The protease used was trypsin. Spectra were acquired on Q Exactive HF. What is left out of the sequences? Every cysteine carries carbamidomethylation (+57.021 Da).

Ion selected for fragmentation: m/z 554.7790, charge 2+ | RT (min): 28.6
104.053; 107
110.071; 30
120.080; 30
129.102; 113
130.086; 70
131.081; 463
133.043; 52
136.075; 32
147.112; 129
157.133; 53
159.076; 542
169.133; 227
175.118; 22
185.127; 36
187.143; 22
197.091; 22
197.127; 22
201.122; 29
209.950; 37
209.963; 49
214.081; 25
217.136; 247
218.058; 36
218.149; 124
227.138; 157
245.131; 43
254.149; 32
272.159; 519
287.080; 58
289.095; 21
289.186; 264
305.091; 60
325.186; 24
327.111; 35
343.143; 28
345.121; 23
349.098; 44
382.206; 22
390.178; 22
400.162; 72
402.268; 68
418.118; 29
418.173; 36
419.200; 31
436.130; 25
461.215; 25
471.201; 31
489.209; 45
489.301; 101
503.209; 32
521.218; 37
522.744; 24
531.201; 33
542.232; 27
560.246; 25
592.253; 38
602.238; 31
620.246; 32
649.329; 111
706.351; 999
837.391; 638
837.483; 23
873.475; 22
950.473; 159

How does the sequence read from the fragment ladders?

The neutral mass of the precursor (m/z 554.7790, 2+) is 1107.543 Da.

From the C-terminus, the y series, with water plus one proton (19.018) as its origin:
y1 147.112: +128.094 = K
y2 218.149: +71.037 = A
y3 289.186: +71.037 = A
y4 402.268: +113.082 = L/I
y5 489.301: +87.033 = S
y6 649.329: +160.028 = C(+57.02)
y7 706.351: +57.022 = G
y8 837.391: +131.040 = M
y9 950.473: +113.082 = L/I
Intact peptide (MH+) less the final y ion: 158.08 = a gap that could be A + S, or G + T

b-ion ladder, read starting at the N-terminus, from a single proton (1.007):
b2 159.076: +158.069 = a gap that could be A + S, or G + T
b3 272.159: +113.083 = L/I
b ion 620.246: +348.087 = a gap that this step does not resolve

That gives [158.069 Da]LMGCSLAAK; these steps do not settle the rest. Leu and Ile weigh the same, so both are written L.

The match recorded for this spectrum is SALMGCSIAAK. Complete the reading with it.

158.069 Da is SA, whose residues add up to 158.069.
The peptide's calculated mass is 1107.542 Da.

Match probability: 99%
Marked peaks:
104.053	imm M
129.102	y1-H2O
130.086	y1-NH3
131.081	a2
133.043	imm C(cam)
147.112	y1
157.133	int AL-CO
159.076	b2
185.127	int AL
201.122	y2-NH3
217.136	int LM-CO
218.058	int GC
218.149	y2
245.131	int LM
254.149	b3-H2O
272.159	b3
287.080	int GCS-H2O
289.186	y3
305.091	int GCS
349.098	int MGC
402.268	y4
418.173	int GCSI
419.200	y8²⁺
436.130	int MGCS
489.301	y5
592.253	a6
602.238	b6-H2O
620.246	b6
649.329	y6
706.351	y7
837.391	y8
950.473	y9